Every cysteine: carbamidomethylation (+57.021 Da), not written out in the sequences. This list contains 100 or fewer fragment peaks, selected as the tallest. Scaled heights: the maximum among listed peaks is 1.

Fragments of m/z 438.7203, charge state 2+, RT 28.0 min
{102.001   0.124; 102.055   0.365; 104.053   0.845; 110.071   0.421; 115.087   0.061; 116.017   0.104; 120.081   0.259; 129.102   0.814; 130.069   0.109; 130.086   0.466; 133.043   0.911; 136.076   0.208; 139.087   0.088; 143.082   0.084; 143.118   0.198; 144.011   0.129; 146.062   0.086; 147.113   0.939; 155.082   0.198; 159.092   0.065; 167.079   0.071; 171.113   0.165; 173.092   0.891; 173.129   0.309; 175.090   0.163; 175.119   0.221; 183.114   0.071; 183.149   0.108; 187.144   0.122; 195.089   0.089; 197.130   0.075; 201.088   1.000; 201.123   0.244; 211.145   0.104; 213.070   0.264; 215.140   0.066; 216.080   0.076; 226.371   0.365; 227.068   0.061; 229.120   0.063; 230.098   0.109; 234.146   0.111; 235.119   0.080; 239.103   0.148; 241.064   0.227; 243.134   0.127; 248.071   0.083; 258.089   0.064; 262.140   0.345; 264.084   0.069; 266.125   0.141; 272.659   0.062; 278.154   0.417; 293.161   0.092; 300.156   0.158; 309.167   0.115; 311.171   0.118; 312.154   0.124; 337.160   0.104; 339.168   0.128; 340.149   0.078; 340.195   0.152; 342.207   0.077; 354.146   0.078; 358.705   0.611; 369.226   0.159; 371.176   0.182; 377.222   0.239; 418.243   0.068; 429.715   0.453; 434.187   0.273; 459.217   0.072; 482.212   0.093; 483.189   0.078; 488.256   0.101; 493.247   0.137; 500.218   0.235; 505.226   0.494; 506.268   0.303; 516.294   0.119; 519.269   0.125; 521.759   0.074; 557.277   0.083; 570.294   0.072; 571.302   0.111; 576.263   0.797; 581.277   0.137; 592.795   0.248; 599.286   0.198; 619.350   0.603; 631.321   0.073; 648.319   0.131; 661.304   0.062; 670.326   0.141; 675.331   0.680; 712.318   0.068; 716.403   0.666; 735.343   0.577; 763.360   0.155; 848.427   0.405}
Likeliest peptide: CPLEVMK
Estimated probability: 0.99
Calculated mass: 875.4245 Da
Precursor mass error: +1.8 ppm
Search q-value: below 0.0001
Precursor neutral mass: 875.426 Da
Matched peaks:
| m/z | ion |
|---|---|
| 102.06 | imm. E |
| 104.05 | imm. M |
| 129.10 | y_1-H2O |
| 130.09 | y_1-NH3 |
| 133.04 | a_1 |
| 147.11 | y_1 |
| 230.10 | a_2 |
| 258.09 | b_2 |
| 278.15 | y_2 |
| 358.71 | y_6^2 |
| 371.18 | b_3 |
| 377.22 | y_3 |
| 429.72 | precursor-H2O^2 |
| 482.21 | b_4-H2O |
| 488.26 | y_4-H2O |
| 500.22 | b_4 |
| 506.27 | y_4 |
| 570.29 | internal PLEVM |
| 581.28 | b_5-H2O |
| 599.29 | b_5 |
| 619.35 | y_5 |
| 712.32 | b_6-H2O |
| 716.40 | y_6 |

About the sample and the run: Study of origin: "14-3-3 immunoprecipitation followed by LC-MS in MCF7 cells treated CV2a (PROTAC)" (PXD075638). Sample origin: Homo sapiens. Recorded for this sample: strain: MCF7; material: cells; extract: pan-14-3-3 immunoprecipitation. For digestion, trypsin was used. The instrument in this experiment was Orbitrap Exploris 480; ions were fragmented by HCD.